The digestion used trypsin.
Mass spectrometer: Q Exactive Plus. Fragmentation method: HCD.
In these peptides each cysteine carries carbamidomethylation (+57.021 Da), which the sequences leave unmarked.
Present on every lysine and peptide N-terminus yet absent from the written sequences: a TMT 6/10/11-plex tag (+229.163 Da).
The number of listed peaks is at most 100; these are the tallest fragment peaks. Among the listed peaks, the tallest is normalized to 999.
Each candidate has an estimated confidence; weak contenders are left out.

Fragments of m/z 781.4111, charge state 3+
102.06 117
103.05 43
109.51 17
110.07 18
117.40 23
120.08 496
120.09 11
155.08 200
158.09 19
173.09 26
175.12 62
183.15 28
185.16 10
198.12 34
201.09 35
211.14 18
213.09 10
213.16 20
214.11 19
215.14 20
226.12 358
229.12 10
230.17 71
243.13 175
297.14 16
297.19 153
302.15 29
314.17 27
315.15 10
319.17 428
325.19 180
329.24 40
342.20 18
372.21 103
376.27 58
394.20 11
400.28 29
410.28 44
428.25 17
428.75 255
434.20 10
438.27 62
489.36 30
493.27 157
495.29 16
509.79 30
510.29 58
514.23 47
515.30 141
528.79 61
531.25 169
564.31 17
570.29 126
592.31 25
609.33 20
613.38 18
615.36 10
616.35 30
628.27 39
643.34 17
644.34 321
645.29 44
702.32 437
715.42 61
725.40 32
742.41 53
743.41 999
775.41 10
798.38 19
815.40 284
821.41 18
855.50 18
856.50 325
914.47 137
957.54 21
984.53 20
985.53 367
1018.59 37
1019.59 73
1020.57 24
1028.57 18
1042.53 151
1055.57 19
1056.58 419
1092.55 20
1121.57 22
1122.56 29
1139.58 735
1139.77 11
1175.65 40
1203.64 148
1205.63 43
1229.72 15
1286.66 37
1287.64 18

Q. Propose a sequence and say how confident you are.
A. VADEVIEAFPGAVLGNPDGSR [firm]

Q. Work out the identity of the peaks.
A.
immonium E: 102.06
immonium F: 120.08
internal-PG: 155.08
y1-NH3: 158.09
internal-EA-CO: 173.09
y1: 175.12
internal-VI-CO: 185.16
internal-EA: 201.09
internal-PD: 213.09
internal-VI: 213.16
internal-IE-CO: 215.14
internal-PGA: 226.12
internal-EV: 229.12
cleaved tag: 230.17
internal-IE: 243.13
y3-NH3: 302.15
internal-IEA: 314.17
y3: 319.17
internal-PGAV: 325.19
b1: 329.24
internal-EVI: 342.20
b2: 400.28
y4: 434.20
internal-PGAVL: 438.27
internal-PGAVLG: 495.29
y5-NH3: 514.23
b3: 515.30
y5: 531.25
y12²⁺: 570.29
a4: 616.35
y6-NH3: 628.27
b4: 644.34
y6: 645.29
y7: 702.32
a5: 715.42
b5-H2O: 725.40
b5: 743.41
precursor-H2O³⁺: 775.41
y8-NH3: 798.38
y8: 815.40
b6: 856.50
y9: 914.47
a7: 957.54
b7: 985.53
y11: 1042.53
b8: 1056.58
y12-H2O: 1121.57
y12-NH3: 1122.56
y12: 1139.58
a9: 1175.65
b9: 1203.64
y13: 1286.66

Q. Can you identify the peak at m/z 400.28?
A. m/z 400.28: b2, the first 2 residues (VA), charge 1+.

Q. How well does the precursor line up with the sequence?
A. Using the theoretical m/z of 781.4112, one obtains an error of -0.1 ppm.

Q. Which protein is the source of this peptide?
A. DsbA family protein (D0Y83_03315, A0A5P6N8R7), residues 62 to 82.